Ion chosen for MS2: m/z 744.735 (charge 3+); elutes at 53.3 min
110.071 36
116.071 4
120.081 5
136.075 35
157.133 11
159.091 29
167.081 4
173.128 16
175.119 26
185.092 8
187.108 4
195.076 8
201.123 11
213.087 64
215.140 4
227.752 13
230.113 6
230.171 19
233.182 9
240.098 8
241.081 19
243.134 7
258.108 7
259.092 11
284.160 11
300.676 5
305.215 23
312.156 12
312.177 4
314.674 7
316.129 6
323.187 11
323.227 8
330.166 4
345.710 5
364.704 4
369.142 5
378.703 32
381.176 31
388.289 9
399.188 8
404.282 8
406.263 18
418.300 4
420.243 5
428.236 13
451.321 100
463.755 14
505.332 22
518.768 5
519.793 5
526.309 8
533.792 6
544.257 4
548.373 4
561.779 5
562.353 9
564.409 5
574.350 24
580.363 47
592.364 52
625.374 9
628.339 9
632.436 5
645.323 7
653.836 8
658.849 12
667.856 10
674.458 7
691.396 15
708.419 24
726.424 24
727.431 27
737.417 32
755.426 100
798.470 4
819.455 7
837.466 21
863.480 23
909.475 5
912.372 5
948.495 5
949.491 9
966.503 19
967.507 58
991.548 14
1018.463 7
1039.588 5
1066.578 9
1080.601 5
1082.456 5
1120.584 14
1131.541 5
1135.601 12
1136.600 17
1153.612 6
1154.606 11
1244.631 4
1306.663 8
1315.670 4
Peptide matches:
  [TMTpro]-TVSYPDVSLEEQEK[TMTpro] [99%]
Calculated mass: 2231.1818 Da
Cleavages seen: 12 of 13
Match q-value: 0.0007
Protein: Ski-like protein (SKIL, P12757)
Location: 450-463
Protein's organism: Homo sapiens
Neutral mass: 2231.183 Da
Order taken from the database: P5-D6
Matched peaks: immonium Y 136.08, SL-CO internal 173.13, PD-CO internal 185.09, VS internal 187.11, SL internal 201.12, PD internal 213.09, LE-CO internal 215.14, EQ-CO internal 230.11, EQ-H2O internal 240.10, EE-H2O internal 241.08, LE internal 243.13, EQ internal 258.11, EE internal 259.09, cleaved tag 305.22, PDV internal 312.16, SLE internal 330.17, y3-H2O++ 345.71, PDVS internal 399.19, b1 406.26, y1 451.32, b2 505.33, y2-H2O 562.35, b3-H2O 574.35, y2 580.36, b3 592.36, y3-NH3 691.40, y3 708.42, a4 727.43, b4-H2O 737.42, b4 755.43, y4-H2O 819.46, y4 837.47, y5-H2O 948.50, b6-H2O 949.49, y5 966.50, b6 967.51, b7 1066.58, b8-H2O 1135.60, b8 1153.61

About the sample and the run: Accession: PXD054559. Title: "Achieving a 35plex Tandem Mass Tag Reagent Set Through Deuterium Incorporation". Organism: Homo sapiens. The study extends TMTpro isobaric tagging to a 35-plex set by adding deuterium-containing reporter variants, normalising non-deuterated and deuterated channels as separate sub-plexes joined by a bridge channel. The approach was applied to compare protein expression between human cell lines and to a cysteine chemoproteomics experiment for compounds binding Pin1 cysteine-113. The sample: material: cells. Cleaved with trypsin. Peptides were fragmented with HCD.